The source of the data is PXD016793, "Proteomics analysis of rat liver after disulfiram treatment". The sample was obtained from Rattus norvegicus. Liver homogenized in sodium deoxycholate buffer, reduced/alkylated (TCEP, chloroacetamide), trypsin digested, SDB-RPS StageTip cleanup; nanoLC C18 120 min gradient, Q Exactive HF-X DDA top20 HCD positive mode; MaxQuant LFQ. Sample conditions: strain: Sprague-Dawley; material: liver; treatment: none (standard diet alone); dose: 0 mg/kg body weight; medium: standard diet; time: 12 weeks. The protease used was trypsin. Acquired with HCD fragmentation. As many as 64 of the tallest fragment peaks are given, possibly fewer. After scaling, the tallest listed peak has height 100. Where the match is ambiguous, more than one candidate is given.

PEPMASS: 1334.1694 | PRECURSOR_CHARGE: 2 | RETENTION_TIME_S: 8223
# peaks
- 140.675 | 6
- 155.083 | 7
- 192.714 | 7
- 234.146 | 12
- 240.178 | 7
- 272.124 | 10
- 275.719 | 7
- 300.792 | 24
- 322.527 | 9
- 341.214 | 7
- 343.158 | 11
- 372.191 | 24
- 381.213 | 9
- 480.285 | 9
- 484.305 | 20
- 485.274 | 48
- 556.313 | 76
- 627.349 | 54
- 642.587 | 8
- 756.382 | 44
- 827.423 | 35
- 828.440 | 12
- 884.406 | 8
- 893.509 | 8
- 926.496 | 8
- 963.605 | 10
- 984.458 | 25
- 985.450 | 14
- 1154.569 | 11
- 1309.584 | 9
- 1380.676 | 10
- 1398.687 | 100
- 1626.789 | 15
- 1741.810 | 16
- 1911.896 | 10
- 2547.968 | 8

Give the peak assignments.
234.146 → y2
381.213 → y3
480.285 → y4
984.458 → y9
1154.569 → y11
1398.687 → y13
1626.789 → y15
1741.810 → y16
372.191 → b3
485.274 → b4
556.313 → b5
627.349 → b6
756.382 → b7
827.423 → b8
926.496 → b9
1380.676 → y13-H2O
272.124 → int. AAE
343.158 → int. AAEA

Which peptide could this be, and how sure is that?
[-17.0265]-QFLLAAEAVDDIPFGITSNSDVFSK (0.99)

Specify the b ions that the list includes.
b3, b4, b5, b6, b7, b8 and b9.